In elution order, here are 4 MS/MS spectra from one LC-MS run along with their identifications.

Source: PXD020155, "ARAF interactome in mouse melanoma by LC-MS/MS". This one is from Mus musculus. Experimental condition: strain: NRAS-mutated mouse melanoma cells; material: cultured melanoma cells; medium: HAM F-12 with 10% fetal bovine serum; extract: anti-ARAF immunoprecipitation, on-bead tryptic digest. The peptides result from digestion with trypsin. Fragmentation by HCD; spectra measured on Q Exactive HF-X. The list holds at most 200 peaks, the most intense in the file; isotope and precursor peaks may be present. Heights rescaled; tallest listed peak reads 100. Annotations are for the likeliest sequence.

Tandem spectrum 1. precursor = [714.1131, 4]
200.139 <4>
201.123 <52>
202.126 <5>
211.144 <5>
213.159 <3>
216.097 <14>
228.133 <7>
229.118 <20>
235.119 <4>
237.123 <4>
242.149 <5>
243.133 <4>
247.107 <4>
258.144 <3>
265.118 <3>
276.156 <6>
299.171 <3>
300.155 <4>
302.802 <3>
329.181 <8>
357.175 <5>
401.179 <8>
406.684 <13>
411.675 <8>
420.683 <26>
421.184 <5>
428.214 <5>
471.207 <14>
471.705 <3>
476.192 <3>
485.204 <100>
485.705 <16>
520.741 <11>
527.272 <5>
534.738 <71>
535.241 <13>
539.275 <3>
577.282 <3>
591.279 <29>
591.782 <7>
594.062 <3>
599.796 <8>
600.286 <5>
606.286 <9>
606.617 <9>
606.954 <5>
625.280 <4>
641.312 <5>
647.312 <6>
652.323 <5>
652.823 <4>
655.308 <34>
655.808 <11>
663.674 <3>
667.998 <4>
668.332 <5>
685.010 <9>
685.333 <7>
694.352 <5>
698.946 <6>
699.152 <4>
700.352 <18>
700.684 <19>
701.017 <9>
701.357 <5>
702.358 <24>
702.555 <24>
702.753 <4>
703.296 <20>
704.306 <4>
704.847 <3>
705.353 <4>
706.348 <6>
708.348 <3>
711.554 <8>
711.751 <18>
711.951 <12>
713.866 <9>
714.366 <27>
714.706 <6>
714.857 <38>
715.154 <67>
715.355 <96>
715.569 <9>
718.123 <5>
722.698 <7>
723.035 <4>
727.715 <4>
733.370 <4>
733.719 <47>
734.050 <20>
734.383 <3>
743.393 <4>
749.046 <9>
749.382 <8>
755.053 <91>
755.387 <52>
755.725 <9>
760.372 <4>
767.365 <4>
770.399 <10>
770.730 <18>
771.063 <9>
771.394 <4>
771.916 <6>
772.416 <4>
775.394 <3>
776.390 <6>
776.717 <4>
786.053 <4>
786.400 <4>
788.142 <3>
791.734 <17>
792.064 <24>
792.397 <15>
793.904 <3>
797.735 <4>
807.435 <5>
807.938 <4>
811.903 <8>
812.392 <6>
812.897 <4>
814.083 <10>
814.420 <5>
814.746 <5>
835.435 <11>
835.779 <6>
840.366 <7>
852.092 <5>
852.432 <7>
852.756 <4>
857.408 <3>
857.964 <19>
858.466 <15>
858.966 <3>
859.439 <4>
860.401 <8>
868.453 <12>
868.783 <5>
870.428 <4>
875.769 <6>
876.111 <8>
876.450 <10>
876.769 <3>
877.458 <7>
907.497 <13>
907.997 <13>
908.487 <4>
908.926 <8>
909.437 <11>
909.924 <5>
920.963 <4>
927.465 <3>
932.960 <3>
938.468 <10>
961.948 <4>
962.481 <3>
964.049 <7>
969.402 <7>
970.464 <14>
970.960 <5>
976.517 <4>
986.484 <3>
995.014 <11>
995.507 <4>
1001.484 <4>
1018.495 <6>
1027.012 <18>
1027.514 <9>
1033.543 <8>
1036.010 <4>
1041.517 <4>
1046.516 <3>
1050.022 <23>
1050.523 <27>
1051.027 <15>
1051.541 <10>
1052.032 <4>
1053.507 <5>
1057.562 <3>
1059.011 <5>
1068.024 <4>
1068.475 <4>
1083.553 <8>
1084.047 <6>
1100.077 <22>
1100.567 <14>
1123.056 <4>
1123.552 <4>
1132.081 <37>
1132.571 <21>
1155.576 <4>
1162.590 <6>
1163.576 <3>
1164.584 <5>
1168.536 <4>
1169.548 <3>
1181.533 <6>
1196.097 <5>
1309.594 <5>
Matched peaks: 201.123 -> a2, 202.126 -> a2 M+1, 229.118 -> b2, 258.144 -> y2-H2O, 276.156 -> y2, 300.155 -> b3, 527.272 -> b5, 625.280 -> y5, 667.998 -> b19(3+), 668.332 -> b19(3+) M+1, 700.352 -> y19(3+), 700.684 -> y19(3+) M+1, 701.017 -> y19(3+) M+2, 701.357 -> y19(3+) M+3, 706.348 -> b13-H2O(2+), 733.370 -> y20(3+), 770.399 -> b14-H2O(2+), 776.390 -> y21(3+), 811.903 -> y15(2+), 814.083 -> y22(3+), 814.420 -> y22(3+) M+1, 835.435 -> b8-NH3, 852.092 -> y23(3+), 852.432 -> y23(3+) M+1, 859.439 -> y16-H2O(2+), 868.453 -> y16(2+), 875.769 -> y24(3+), 876.111 -> y24(3+) M+1, 876.450 -> y24(3+) M+2, 920.963 -> b17-NH3(2+), 932.960 -> y17(2+), 1001.484 -> b19(2+), 1041.517 -> y19-NH3(2+), 1050.022 -> y19(2+), 1050.523 -> y19(2+) M+1, 1051.027 -> y19(2+) M+2, 1053.507 -> y10, 1155.576 -> y21-NH3(2+), 1168.536 -> y11, 1169.548 -> y11 M+1
Matches:
* DLANLEVPHELPTKQDGSGVKGYEEK (90%)
Backbone bonds with an ion: 14 of 25
Taxon: Mus musculus

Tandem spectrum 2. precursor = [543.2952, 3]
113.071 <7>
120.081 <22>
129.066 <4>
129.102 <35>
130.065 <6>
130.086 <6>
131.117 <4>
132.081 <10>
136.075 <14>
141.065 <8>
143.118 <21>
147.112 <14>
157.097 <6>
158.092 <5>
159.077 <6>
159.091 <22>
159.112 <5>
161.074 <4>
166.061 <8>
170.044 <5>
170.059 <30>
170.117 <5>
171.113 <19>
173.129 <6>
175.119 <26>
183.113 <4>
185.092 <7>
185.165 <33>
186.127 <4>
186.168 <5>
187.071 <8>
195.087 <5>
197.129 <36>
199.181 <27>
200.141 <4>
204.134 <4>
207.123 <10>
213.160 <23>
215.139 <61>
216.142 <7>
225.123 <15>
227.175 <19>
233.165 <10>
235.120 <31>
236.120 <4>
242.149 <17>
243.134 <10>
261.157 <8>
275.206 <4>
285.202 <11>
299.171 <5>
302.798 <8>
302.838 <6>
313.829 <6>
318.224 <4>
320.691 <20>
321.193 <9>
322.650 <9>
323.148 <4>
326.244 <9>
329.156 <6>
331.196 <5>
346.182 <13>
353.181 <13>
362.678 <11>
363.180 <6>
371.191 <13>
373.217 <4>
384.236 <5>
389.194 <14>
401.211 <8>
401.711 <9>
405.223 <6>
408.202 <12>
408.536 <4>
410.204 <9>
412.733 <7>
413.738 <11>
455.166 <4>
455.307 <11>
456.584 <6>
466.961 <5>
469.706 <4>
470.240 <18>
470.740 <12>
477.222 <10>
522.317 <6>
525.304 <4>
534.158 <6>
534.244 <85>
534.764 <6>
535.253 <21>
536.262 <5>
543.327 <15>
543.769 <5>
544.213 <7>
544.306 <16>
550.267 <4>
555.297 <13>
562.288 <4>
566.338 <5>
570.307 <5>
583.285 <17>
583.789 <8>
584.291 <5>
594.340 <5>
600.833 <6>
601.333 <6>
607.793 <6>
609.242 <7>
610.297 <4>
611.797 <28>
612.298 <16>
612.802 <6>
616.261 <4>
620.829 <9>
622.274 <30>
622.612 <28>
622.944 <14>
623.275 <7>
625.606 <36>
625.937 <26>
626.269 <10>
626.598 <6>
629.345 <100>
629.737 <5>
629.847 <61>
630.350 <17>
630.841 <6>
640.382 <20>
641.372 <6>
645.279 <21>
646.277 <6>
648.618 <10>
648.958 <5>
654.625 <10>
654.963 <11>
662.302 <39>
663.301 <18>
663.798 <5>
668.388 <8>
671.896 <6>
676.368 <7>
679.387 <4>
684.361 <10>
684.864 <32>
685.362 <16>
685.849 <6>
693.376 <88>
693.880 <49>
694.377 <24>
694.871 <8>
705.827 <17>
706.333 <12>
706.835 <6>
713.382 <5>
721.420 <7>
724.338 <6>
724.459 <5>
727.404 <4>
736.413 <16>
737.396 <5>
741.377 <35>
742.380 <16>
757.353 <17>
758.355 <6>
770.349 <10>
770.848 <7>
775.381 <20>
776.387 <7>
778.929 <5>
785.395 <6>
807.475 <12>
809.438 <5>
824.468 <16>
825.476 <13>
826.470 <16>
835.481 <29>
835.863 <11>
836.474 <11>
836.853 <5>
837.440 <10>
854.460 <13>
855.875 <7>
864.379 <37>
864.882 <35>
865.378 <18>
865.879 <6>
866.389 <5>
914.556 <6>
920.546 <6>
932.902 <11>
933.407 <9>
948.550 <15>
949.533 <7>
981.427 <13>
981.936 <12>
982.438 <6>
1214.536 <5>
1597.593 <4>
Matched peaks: 158.092 -> y1-NH3, 175.119 -> y1, 215.139 -> a2, 216.142 -> a2 M+1, 225.123 -> b2-H2O, 243.134 -> b2, 299.171 -> internal-LQG, 329.156 -> y3-NH3, 346.182 -> y3, 353.181 -> b3-H2O, 371.191 -> b3, 384.236 -> internal-GLRG, 410.204 -> b4-H2O, 477.222 -> y4, 534.244 -> y5, 600.833 -> y11(2+), 601.333 -> y11(2+) M+1, 620.829 -> y12-NH3(2+), 629.345 -> y12(2+), 629.847 -> y12(2+) M+1, 630.350 -> y12(2+) M+2, 645.279 -> y6-NH3, 646.277 -> y6-NH3 M+1, 662.302 -> y6, 663.301 -> y6 M+1, 679.387 -> b6-H2O, 684.864 -> y13-NH3(2+), 685.362 -> y13-NH3(2+) M+1, 693.376 -> y13(2+), 693.880 -> y13(2+) M+1, 694.377 -> y13(2+) M+2, 736.413 -> b7-H2O, 737.396 -> b7-NH3, 775.381 -> y7, 776.387 -> y7 M+1, 835.481 -> b8-H2O
Matches:
* ELQGLRGVLQGMNGR (99%)
Backbone bonds with an ion: 9 of 14
Taxon: Mus musculus

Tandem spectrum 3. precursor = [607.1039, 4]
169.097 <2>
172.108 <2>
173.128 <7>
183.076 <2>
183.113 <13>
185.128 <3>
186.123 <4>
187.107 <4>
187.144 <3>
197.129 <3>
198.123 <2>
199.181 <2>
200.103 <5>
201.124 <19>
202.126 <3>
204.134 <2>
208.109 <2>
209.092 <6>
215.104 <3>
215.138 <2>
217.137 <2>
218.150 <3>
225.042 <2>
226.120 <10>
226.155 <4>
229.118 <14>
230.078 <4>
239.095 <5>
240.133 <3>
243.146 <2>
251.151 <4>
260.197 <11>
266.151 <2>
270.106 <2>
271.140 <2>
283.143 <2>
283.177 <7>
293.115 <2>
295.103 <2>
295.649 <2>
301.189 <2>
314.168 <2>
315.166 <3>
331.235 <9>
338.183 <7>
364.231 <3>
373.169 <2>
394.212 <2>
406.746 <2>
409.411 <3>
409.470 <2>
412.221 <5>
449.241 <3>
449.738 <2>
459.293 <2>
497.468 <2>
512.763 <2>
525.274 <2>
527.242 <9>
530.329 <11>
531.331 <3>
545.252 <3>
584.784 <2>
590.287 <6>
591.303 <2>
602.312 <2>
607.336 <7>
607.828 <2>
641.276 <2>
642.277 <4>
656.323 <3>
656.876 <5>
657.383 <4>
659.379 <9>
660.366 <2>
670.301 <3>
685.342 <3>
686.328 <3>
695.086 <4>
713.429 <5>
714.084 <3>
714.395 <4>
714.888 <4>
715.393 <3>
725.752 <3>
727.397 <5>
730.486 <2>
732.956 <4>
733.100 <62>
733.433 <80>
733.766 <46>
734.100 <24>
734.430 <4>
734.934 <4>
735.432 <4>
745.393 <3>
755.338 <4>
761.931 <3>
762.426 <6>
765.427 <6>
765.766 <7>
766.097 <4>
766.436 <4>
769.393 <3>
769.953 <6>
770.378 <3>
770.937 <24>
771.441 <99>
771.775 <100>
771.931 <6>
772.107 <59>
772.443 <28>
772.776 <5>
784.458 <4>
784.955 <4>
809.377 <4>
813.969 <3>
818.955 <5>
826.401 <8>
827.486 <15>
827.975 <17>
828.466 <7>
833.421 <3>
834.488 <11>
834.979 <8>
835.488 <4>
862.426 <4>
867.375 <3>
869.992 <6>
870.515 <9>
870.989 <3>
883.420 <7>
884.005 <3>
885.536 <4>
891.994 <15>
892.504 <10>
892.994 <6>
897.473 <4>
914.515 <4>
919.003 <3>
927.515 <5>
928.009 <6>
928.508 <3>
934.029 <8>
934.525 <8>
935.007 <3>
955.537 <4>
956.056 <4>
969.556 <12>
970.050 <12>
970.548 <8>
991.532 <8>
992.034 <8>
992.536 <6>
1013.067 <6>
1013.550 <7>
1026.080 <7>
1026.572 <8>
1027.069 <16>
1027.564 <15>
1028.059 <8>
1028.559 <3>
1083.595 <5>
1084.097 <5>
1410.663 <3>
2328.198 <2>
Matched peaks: 172.108 -> internal-AQ-CO, 185.128 -> internal-AL, 200.103 -> internal-AQ, 201.124 -> a2, 202.126 -> a2 M+1, 229.118 -> b2, 230.078 -> internal-DGG, 260.197 -> y2, 271.140 -> internal-AQA, 331.235 -> y3, 459.293 -> y4, 530.329 -> y5, 531.331 -> y5 M+1, 659.379 -> y6, 695.086 -> y18(3+), 713.429 -> b13(2+), 714.084 -> y19(3+), 727.397 -> b7-H2O, 733.100 -> y20(3+), 733.433 -> y20(3+) M+1, 733.766 -> y20(3+) M+2, 734.100 -> y20(3+) M+3, 745.393 -> b7, 761.931 -> b14-H2O(2+), 762.426 -> b14-NH3(2+), 770.937 -> b14(2+), 771.441 -> y21(3+), 771.775 -> y21(3+) M+1, 772.107 -> y21(3+) M+2, 772.443 -> y21(3+) M+3, 784.458 -> y14(2+), 784.955 -> y14(2+) M+1, 818.955 -> b15-NH3(2+), 827.486 -> b15(2+), 884.005 -> b16(2+), 885.536 -> y8, 1083.595 -> b20(2+), 1084.097 -> b20(2+) M+1
Matches:
* LDGGVRFLVQLRADLLEAQALK (99%)
Backbone bonds with an ion: 14 of 21
Taxon: Mus musculus

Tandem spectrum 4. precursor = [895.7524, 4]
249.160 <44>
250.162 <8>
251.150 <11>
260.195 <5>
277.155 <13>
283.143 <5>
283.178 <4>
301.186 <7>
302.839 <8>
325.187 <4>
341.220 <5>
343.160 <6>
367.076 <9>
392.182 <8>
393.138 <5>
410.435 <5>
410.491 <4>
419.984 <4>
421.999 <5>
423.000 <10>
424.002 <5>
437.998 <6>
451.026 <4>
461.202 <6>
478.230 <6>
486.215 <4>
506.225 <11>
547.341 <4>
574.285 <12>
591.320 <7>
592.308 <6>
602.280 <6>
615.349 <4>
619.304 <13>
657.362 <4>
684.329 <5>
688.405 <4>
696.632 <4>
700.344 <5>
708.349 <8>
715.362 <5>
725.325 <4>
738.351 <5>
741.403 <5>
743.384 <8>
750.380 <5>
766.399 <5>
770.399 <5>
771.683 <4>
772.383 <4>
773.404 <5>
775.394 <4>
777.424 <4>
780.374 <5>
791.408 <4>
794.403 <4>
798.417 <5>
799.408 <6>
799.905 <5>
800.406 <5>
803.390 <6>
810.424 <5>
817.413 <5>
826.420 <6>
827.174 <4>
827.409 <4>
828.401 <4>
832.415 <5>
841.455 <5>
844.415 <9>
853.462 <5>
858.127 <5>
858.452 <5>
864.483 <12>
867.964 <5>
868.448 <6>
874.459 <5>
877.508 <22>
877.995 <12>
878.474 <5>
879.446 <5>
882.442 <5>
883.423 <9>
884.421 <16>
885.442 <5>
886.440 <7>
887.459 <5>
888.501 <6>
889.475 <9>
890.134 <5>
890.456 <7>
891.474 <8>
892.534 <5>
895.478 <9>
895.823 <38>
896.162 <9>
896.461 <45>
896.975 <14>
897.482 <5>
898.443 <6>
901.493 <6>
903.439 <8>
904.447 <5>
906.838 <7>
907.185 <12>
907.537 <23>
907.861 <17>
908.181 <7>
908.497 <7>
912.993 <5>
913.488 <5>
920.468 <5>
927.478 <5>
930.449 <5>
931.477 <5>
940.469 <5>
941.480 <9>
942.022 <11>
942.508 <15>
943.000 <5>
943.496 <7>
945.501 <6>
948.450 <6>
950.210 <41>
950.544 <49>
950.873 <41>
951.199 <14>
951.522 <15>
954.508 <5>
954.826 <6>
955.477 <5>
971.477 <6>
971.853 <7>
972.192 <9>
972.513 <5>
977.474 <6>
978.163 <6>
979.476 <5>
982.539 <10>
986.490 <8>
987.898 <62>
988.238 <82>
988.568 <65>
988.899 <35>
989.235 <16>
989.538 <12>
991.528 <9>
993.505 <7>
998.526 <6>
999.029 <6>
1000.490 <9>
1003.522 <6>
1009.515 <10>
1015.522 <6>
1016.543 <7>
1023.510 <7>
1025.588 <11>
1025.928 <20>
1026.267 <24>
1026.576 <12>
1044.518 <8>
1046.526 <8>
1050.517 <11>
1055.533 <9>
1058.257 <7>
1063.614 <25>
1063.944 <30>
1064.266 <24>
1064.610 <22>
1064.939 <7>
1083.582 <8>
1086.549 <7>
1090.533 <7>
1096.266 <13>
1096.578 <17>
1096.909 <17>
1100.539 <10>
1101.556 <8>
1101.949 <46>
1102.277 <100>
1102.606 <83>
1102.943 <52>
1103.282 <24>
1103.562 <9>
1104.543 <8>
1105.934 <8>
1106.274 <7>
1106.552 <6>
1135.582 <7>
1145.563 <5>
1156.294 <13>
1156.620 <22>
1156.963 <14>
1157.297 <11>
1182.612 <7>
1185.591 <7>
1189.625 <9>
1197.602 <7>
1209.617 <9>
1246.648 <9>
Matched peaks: 249.160 -> a2, 250.162 -> a2 M+1, 260.195 -> y2, 277.155 -> b2, 341.220 -> internal-NLL, 343.160 -> internal-DNL, 392.182 -> b3, 393.138 -> internal-YDN, 461.202 -> internal-EPFS, 478.230 -> a4, 506.225 -> b4, 547.341 -> y5, 602.280 -> b5-NH3, 619.304 -> b5, 715.362 -> b6-NH3, 844.415 -> b7-NH3, 877.508 -> y15(2+), 907.185 -> y23(3+), 942.022 -> y16(2+), 950.210 -> y24(3+), 950.544 -> y24(3+) M+1, 950.873 -> y24(3+) M+2, 971.477 -> b8-H2O, 987.898 -> y25(3+), 988.238 -> y25(3+) M+1, 988.568 -> y25(3+) M+2, 988.899 -> y25(3+) M+3, 1025.588 -> y26(3+), 1025.928 -> y26(3+) M+1, 1026.267 -> y26(3+) M+2, 1063.614 -> y27(3+), 1063.944 -> y27(3+) M+1, 1101.949 -> y28(3+), 1102.277 -> y28(3+) M+1, 1102.606 -> y28(3+) M+2, 1102.943 -> y28(3+) M+3, 1156.294 -> y29(3+), 1156.620 -> y29(3+) M+1, 1156.963 -> y29(3+) M+2, 1157.297 -> y29(3+) M+3
Matches:
* LYDNLLEQNLIRVIEPFSRVQIEHISSLIK (90%)
Backbone bonds with an ion: 11 of 29
Taxon: Mus musculus